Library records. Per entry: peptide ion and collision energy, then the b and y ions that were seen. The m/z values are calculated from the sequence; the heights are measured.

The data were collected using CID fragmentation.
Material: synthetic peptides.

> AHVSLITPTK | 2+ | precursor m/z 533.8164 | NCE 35
209.1033 (71) = b2
248.1605 (2) = y2
308.1717 (58) = b3
345.2133 (23) = y3
380.2342 (1) = y7 2+
395.2037 (6) = b4
410.2398 (1) = b8 2+
429.7684 (1) = y8 2+
446.2609 (32) = y4
460.7636 (5) = b9 2+
498.2979 (43) = y9 2+
508.2878 (14) = b5
559.3450 (20) = y5
621.3719 (25) = b6
672.4291 (11) = y6
722.4196 (17) = b7
759.4611 (100) = y7
858.5295 (100) = y8
920.5200 (7) = b9

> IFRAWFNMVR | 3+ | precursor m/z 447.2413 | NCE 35
175.1190 (7) = y1
203.1176 (3) = y3 2+
209.1341 (2) = b3 2+
244.6526 (3) = b4 2+
260.1390 (11) = y4 2+
261.1598 (10) = b2
274.1874 (21) = y2
333.6732 (13) = y5 2+
337.6923 (19) = b5 2+
405.2278 (37) = y3
411.2265 (28) = b6 2+
417.2609 (9) = b3
426.7129 (12) = y6 2+
462.2314 (19) = y7 2+
468.2480 (9) = b7 2+
488.2980 (5) = b4
519.2708 (73) = y4
533.7682 (8) = b8 2+
540.2820 (53) = y8 2+
583.3024 (4) = b9 2+
613.8162 (100) = y9 2+
666.3392 (18) = y5
674.3773 (16) = b5
821.4457 (8) = b6
935.4886 (3) = b7

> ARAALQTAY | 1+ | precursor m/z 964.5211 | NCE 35
299.1826 (7) = b3
354.1660 (5) = y3
370.2197 (9) = b4
482.2245 (6) = y4
483.3038 (20) = b5
595.3086 (6) = y5
611.3624 (33) = b6
666.3457 (5) = y6
712.4100 (33) = b7
737.3828 (5) = y7
783.4471 (100) = b8
893.4839 (9) = y8

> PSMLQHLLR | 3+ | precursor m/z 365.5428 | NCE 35
175.1190 (7) = y1
185.0921 (9) = b2
201.1472 (84) = y3 2+
269.6766 (18) = y4 2+
288.2030 (29) = y2
316.1326 (3) = b3
333.7059 (11) = y5 2+
347.6707 (33) = b6 2+
390.2480 (15) = y6 2+
401.2871 (38) = y3
404.2127 (10) = b7 2+
429.2166 (8) = b4
455.7682 (65) = y7 2+
460.7548 (3) = b8 2+
499.2842 (100) = y8 2+
538.3460 (21) = y4
557.2752 (8) = b5
666.4045 (7) = y5
694.3341 (4) = b6
779.4886 (3) = y6

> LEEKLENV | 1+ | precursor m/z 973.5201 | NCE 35
372.1765 (6) = b3
500.2715 (28) = b4
602.3508 (20) = y5
613.3555 (54) = b5
731.3934 (50) = y6
742.3981 (100) = b6
856.4411 (62) = b7
860.4360 (2) = y7

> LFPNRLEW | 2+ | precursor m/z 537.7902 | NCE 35
205.0972 (28) = y1
261.1598 (18) = b2
334.1397 (4) = y2
407.7140 (100) = y6 2+
435.7452 (3) = b7 2+
481.2481 (3) = y7 2+
741.4406 (6) = b6
814.4206 (60) = y6
870.4832 (37) = b7

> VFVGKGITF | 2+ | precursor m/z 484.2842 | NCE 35
166.0863 (7) = y1
247.1441 (48) = b2
267.1339 (11) = y2
346.2125 (12) = b3
361.2158 (2) = y7 2+
401.7447 (4) = b8 2+
434.7500 (4) = y8 2+
437.2395 (1) = y4
531.3289 (2) = b5
565.3344 (1) = y5
622.3559 (31) = y6
701.4344 (14) = b7
721.4243 (100) = y7
802.4822 (15) = b8
868.4927 (3) = y8

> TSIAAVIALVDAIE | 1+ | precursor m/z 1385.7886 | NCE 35
656.3978 (1) = b7
727.4349 (3) = b8
840.5189 (10) = b9
939.5873 (22) = b10
1054.6143 (17) = b11
1125.6514 (65) = b12
1238.7355 (100) = b13

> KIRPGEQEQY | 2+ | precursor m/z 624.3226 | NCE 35
242.1863 (1) = b2
310.1397 (7) = y2
398.2874 (57) = b3
405.2350 (3) = b7 2+
439.1823 (1) = y3
469.7563 (10) = b8 2+
495.3402 (3) = b4
533.7856 (100) = b9 2+
552.3616 (2) = b5
560.2751 (2) = y9 2+
567.2409 (5) = y4
681.4042 (19) = b6
809.4628 (15) = b7
850.3577 (64) = y7
938.5054 (34) = b8
1006.4589 (21) = y8
1066.5640 (3) = b9
1119.5430 (12) = y9

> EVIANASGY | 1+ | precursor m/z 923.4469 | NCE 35
326.1347 (13) = y3
342.2024 (4) = b3
397.1718 (13) = y4
413.2395 (9) = b4
511.2147 (47) = y5
527.2824 (32) = b5
582.2518 (82) = y6
598.3195 (100) = b6
685.3515 (79) = b7
695.3359 (78) = y7
742.3730 (54) = b8

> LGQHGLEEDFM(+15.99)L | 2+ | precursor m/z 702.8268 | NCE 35
279.1373 (12) = y2
426.2057 (9) = y3
436.2303 (3) = b4
490.2276 (3) = b9 2+
493.2518 (2) = b5
541.2327 (8) = y4
553.7448 (3) = y9 2+
563.7618 (24) = b10 2+
606.3358 (13) = b6
637.2795 (100) = b11 2+
646.2848 (4) = y11 2+
670.2753 (45) = y5
735.3784 (17) = b7
799.3179 (4) = y6
864.4210 (19) = b8
969.4234 (3) = y8
979.4479 (25) = b9
1106.4823 (1) = y9
1126.5164 (39) = b10
1273.5518 (2) = b11

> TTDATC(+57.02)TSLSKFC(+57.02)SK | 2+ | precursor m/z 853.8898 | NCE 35
318.1296 (6) = b3
389.1667 (6) = b4
394.1755 (29) = y3
435.2311 (6) = y7 2+
478.7471 (9) = y8 2+
490.2144 (9) = b5
529.2710 (6) = y9 2+
541.2439 (59) = y4
609.2863 (21) = y10 2+
650.2450 (26) = b6
657.3057 (12) = b12 2+
659.8101 (65) = y11 2+
669.3389 (35) = y5
695.3287 (100) = y12 2+
737.3210 (15) = b13 2+
751.2927 (12) = b7
752.8422 (82) = y13 2+
756.3709 (65) = y6
780.8371 (12) = b14 2+
803.3660 (32) = y14 2+
838.3247 (35) = b8
869.4550 (15) = y7
951.4088 (12) = b9
956.4870 (38) = y8
1038.4408 (6) = b10
1057.5347 (41) = y9
1166.5358 (15) = b11
1217.5653 (47) = y10
1313.6042 (26) = b12
1318.6130 (26) = y11
1389.6501 (6) = y12
1473.6349 (9) = b13
1504.6770 (9) = y13
1560.6669 (6) = b14

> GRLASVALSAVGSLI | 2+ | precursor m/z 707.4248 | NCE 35
245.1860 (11) = y2
327.2139 (3) = b3
332.2180 (4) = y3
389.2395 (14) = y4
398.2510 (10) = b4
428.2560 (6) = b9 2+
463.7745 (7) = b10 2+
485.2831 (10) = b5
488.3079 (30) = y5
513.3087 (34) = b11 2+
541.8195 (17) = b12 2+
559.3450 (21) = y6
584.3515 (44) = b6
585.3355 (65) = b13 2+
641.8775 (48) = b14 2+
646.3770 (39) = y7
655.3886 (30) = b7
678.9141 (13) = y14 2+
759.4611 (18) = y8
768.4727 (86) = b8
830.4982 (23) = y9
855.5047 (37) = b9
926.5418 (66) = b10
929.5666 (4) = y10
1016.5986 (4) = y11
1025.6102 (100) = b11
1082.6317 (20) = b12
1169.6637 (34) = b13
1282.7478 (1) = b14

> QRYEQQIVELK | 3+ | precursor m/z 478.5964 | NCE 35
147.1128 (3) = y1
260.1969 (34) = y2
285.1670 (1) = b2
289.1401 (3) = b4 2+
301.1996 (9) = y5 2+
353.1694 (33) = b5 2+
365.2289 (8) = y6 2+
389.2395 (14) = y3
417.1987 (64) = b6 2+
429.2582 (3) = y7 2+
473.7407 (5) = b7 2+
488.3079 (100) = y4
523.2749 (8) = b8 2+
575.3112 (5) = y9 2+
577.2729 (13) = b4
587.7962 (24) = b9 2+
601.3920 (66) = y5
644.3383 (1) = b10 2+
653.3617 (3) = y10 2+
705.3315 (12) = b5
729.4505 (28) = y6
833.3900 (12) = b6
857.5091 (1) = y7